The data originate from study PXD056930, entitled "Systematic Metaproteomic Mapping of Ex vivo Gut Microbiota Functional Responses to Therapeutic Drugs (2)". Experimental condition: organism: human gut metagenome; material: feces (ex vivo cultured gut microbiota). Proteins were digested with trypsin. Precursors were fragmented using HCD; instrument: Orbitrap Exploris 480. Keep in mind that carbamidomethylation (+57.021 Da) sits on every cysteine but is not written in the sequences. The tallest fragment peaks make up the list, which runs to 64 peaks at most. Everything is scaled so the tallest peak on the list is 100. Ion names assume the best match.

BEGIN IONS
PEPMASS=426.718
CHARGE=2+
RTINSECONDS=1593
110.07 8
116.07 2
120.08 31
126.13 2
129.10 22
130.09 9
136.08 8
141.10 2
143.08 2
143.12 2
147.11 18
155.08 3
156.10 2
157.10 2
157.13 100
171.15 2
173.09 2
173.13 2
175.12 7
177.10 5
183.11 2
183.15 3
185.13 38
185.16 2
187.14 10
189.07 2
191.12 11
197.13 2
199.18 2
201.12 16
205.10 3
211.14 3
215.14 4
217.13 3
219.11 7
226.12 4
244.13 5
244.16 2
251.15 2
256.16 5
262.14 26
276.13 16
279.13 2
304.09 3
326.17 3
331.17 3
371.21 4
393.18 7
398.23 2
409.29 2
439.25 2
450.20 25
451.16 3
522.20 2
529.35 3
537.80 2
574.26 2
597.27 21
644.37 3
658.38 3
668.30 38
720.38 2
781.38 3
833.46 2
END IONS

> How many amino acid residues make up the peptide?
Its length is 8 residues.

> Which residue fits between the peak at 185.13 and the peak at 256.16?
Difference 71.03, in line with alanine (A) (residue mass 71.04).

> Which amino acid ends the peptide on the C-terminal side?
Residue: lysine (K).

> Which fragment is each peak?
147.11 → y1
262.14 → y2
393.18 → y3
450.20 → y4
597.27 → y5
668.30 → y6
781.38 → y7
185.13 → b2
256.16 → b3
129.10 → y1-H2O
130.09 → y1-NH3
244.13 → y2-H2O
157.13 → a2
177.10 → int. FG-CO
189.07 → int. GM
191.12 → int. AF-CO
205.10 → int. FG
219.11 → int. AF
276.13 → int. AFG
304.09 → int. GMD
451.16 → int. FGMD
120.08 → F immonium

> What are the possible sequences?
ALAFGMDK (almost certain)